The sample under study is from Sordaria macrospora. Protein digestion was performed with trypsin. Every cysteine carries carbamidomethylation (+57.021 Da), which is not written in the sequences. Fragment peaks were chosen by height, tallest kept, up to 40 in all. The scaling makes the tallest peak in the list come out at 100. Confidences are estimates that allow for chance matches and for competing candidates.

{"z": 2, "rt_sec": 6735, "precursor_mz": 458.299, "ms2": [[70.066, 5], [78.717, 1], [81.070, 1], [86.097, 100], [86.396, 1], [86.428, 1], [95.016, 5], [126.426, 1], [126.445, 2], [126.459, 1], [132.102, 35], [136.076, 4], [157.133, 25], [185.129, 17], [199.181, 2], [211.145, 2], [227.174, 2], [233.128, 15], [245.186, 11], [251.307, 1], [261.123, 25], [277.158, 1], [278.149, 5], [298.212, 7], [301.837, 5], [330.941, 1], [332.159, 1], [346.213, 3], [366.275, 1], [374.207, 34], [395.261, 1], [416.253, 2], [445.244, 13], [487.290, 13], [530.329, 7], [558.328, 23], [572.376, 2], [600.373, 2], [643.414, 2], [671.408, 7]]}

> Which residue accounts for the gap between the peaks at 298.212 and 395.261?
The gap equals 97.049 and corresponds to proline (P), which has a residue mass of 97.053.

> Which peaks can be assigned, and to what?
70.066 = imm P; 86.097 = imm L/I; 132.102 = y(1); 136.076 = imm Y; 157.133 = a(2); 185.129 = b(2); 211.145 = int(LP); 227.174 = y(2)-H2O; 233.128 = int(PY-CO); 245.186 = y(2); 261.123 = int(PY); 298.212 = b(3); 374.207 = int(LPY); 395.261 = b(4); 487.290 = int(ILPY); 530.329 = a(5); 558.328 = b(5); 643.414 = a(6); 671.408 = b(6)

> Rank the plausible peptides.
1. AILPYLLL: very high, 99%

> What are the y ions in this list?
y1 and y2.

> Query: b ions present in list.
b2, b3, b4, b5 and b6.